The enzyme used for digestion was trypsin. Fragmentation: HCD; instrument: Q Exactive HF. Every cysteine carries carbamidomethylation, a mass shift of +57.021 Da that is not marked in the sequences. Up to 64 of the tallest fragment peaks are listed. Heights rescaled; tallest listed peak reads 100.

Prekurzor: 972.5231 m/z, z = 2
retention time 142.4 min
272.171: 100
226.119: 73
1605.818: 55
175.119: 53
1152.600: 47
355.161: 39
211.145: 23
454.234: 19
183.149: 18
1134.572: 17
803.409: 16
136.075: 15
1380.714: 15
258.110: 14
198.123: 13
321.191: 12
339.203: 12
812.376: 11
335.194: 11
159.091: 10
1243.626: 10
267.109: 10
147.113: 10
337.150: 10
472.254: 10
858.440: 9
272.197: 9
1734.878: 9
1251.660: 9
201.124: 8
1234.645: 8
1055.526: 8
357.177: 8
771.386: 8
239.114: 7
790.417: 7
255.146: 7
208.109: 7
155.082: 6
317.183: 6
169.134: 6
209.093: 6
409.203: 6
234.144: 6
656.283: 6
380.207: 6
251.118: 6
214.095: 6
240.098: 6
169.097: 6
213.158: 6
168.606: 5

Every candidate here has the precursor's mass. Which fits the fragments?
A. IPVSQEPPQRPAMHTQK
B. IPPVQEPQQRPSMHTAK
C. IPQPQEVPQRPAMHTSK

C.

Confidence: 0.99
Labelled peaks:
| m/z | ion |
|---|---|
| 147.113 | y1 |
| 234.144 | y2 |
| 335.194 | y3 |
| 472.254 | y4 |
| 771.386 | y7 |
| 1055.526 | y9 |
| 1152.600 | y10 |
| 1251.660 | y11 |
| 1380.714 | y12 |
| 1605.818 | y14 |
| 803.409 | y14^2+ |
| 211.145 | b2 |
| 339.203 | b3 |
| 317.183 | y3-H2O |
| 454.234 | y4-H2O |
| 1134.572 | y10-H2O |
| 1234.645 | y11-NH3 |
| 858.440 | y15-H2O^2+ |
| 321.191 | b3-H2O |
| 183.149 | a2 |
| 337.150 | int PQE-H2O |
| 355.161 | int PQE |
| 357.177 | int QEV |